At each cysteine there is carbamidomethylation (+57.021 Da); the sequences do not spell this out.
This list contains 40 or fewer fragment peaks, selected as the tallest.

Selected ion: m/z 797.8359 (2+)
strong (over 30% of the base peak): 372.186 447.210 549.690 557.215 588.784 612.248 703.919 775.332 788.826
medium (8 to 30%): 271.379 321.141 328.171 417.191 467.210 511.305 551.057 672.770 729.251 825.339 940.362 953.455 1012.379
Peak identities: y7 at 825.339, y8 +D at 940.362, y11^2 +PDA at 612.248, b4 at 372.186, p-18^2 at 788.826
Plausible peptides:
- AQATPDADTSGM[+15.9949]EER (0.60)
Measured neutral mass: 1593.657 Da

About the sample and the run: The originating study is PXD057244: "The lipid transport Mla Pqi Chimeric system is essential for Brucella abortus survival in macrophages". The sample originates from Brucella abortus. Sample details: material: cell lysate; extract: Strep-tag affinity pull-down of MpcA (MagStrep XT beads). Digestion: trypsin. Recorded on timsTOF Pro.